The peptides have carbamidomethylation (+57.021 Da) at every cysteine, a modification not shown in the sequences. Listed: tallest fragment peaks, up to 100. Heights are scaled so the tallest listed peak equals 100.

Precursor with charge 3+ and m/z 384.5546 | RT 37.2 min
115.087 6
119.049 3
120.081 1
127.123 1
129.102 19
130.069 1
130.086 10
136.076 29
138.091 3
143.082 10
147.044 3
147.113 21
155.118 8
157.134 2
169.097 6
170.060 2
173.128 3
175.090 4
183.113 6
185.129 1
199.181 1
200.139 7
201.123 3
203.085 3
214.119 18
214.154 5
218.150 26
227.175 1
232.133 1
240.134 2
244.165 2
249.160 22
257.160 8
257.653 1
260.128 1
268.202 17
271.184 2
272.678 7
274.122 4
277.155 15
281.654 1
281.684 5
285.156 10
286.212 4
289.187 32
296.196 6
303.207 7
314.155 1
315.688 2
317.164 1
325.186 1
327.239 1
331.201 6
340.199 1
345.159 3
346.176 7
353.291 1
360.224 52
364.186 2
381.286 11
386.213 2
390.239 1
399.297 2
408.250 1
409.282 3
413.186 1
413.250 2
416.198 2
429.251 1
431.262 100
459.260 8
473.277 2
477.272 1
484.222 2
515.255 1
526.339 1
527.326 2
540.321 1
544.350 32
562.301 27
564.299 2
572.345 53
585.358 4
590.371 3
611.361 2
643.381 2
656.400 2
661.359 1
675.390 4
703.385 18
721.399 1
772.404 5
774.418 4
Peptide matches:
#1 YLLTVMAAAAK, probability 0.99
Molecular formula: C53H90N12O14S
Calculated mass: 1150.6420 Da
Explained intensity: 69%
From protein: A disintegrin and metalloproteinase with thrombospondin motifs 4 (ADAMTS4, O75173)
Organism: Homo sapiens
Precursor neutral mass: 1150.642 Da
Residues the ladder does not order: Y1-L2, T4-V5
Ion assignments:
431.262 → y5
572.345 → b5-H2O
360.224 → y4
289.187 → y3
136.076 → imm(Y)
562.301 → y6
218.150 → y2
249.160 → a2
147.113 → y1
129.102 → y1-H2O
214.119 → internal AAA
703.385 → b6-H2O
277.155 → b2
285.156 → internal AAAA
143.082 → internal AA
130.086 → y1-NH3
200.139 → y2-H2O
115.087 → internal AA-CO
175.090 → internal MA-CO
774.418 → b7-H2O
274.122 → internal MAA
203.085 → internal MA
345.159 → internal MAAA
201.123 → y2-NH3
473.277 → b4-H2O
199.181 → internal LL-CO
721.399 → b6
227.175 → internal LL
281.654 → y6 2+
390.239 → b3
429.251 → y9-H2O 2+

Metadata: The sample was sourced from Homo sapiens. Peptides were produced with trypsin as the protease. Fragmentation | HCD.